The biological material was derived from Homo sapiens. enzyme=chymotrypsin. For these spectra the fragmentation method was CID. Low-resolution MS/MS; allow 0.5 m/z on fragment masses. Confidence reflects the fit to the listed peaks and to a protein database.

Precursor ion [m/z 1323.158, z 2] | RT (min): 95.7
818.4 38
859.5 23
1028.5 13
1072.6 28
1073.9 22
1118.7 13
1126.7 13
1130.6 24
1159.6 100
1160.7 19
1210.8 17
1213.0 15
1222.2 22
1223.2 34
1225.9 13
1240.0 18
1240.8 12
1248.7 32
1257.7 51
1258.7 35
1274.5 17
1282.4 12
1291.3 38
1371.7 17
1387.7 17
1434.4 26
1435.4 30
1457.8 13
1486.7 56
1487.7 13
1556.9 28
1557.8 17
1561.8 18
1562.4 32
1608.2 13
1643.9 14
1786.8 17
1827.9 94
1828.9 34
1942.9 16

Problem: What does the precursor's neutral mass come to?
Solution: Result 2644.301 Da; calc: (m/z − 1.00728) × 2.

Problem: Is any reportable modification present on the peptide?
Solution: Yes. What should be reported: oxidation on M7.

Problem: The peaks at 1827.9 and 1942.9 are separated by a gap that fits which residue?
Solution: The observed gap, 115.0, agrees with the residue mass of aspartate (D), 115.0.

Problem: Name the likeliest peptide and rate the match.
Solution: ISGQIGM[Oxidation]DPSSGQLVSGGVAEEAKQAL (0.99)

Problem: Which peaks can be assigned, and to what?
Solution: 1159.6 -> y12 | 1827.9 -> y19 | 1486.7 -> b15 | 1257.7 -> b26^2 or y26-H2O^2 | 818.4 -> b8 | 1258.7 -> y13 | 1828.9 -> y19+i | 1223.2 -> y25^2 | 1072.6 -> y11 | 1556.9 -> y16 | 1130.6 -> y23^2 | 859.5 -> y8 | 1222.2 -> b25^2 | 1160.7 -> y12+i | 1387.7 -> b14 | 1371.7 -> y14 | 1786.8 -> b19 | 1274.5 -> b13 | 1557.8 -> y16+i | 1942.9 -> y20 | 1643.9 -> y17 | 1487.7 -> b15+i | 1240.8 -> y13-H2O

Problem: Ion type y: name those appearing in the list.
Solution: y8, y11, y12, y13, y14, y16, y17, y19, y20, y23 and y25.

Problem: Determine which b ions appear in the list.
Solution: b8, b13, b14, b15, b19 and b25.

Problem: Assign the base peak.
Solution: m/z 1159.6 corresponds to y12, i.e. the last 12 residues (SGGVAEEAKQAL), charge 1+.

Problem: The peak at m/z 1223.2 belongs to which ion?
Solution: The ion y25^2 gives the peak at m/z 1223.2; it corresponds to the last 25 residues (GQIGMDPSSGQLVSGGVAEEAKQAL), charge 2+.